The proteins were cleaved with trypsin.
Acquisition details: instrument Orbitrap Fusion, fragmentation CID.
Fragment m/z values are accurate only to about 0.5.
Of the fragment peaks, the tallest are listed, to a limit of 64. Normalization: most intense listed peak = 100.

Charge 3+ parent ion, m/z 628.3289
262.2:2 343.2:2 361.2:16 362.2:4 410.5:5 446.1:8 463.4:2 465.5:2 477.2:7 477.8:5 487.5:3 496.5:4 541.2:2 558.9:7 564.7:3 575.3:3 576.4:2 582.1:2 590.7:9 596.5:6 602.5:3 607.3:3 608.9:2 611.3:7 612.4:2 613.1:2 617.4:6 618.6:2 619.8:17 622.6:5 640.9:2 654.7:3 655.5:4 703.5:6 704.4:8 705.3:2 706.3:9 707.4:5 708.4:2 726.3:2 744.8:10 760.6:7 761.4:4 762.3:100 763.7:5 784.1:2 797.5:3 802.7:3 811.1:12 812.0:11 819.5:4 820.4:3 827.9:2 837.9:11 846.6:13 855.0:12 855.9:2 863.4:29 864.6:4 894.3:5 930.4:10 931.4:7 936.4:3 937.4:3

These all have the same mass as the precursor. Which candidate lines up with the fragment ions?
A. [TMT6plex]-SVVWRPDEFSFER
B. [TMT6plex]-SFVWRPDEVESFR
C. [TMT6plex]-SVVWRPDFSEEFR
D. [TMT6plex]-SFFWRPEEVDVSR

Option D, [TMT6plex]-SFFWRPEEVDVSR. b and y ions that find a matching peak: 5 for A, 3 for B, 5 for C and 15 for D.

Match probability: 99%
Fragment matches: 762.3 b_10²⁺; 361.2 y_3; 855.0 b_12²⁺; 930.4 y_8; 590.7 b_7²⁺; 931.4 y_8 isotope; 611.3 b_3; 362.2 y_3 isotope; 575.3 y_5; 936.4 b_5-NH3; 797.5 b_4; 262.2 y_2; 612.4 b_3 isotope